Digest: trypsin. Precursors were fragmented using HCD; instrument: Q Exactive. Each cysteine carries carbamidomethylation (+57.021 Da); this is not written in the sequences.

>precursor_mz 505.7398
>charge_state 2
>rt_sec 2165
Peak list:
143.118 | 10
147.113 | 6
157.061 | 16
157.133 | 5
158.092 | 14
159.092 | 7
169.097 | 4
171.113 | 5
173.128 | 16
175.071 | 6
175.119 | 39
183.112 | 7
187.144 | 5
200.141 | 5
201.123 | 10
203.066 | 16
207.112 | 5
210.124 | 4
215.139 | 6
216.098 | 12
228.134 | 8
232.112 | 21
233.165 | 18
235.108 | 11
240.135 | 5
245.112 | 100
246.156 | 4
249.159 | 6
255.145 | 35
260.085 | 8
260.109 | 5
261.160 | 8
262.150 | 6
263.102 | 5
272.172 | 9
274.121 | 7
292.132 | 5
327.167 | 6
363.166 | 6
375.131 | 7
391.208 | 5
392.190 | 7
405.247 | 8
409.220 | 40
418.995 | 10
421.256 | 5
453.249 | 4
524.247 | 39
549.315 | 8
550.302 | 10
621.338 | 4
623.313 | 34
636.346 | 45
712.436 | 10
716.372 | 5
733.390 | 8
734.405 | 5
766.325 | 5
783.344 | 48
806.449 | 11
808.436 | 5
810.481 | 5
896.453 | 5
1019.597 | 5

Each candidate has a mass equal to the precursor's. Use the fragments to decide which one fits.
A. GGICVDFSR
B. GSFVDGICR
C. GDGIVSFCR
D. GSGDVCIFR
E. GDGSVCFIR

Choice A (GGICVDFSR).

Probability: 99%
Ion assignments: y1-NH3+ = 158.092; y1+ = 175.119; a3+ = 200.141; b3-H2O+ = 210.124; b3+ = 228.134; y2+ = 262.150; int. CVD = 375.131; y3-H2O+ = 391.208; y3-NH3+ = 392.190; y3+ = 409.220; y4+ = 524.247; y5+ = 623.313; y6-NH3+ = 766.325; y6+ = 783.344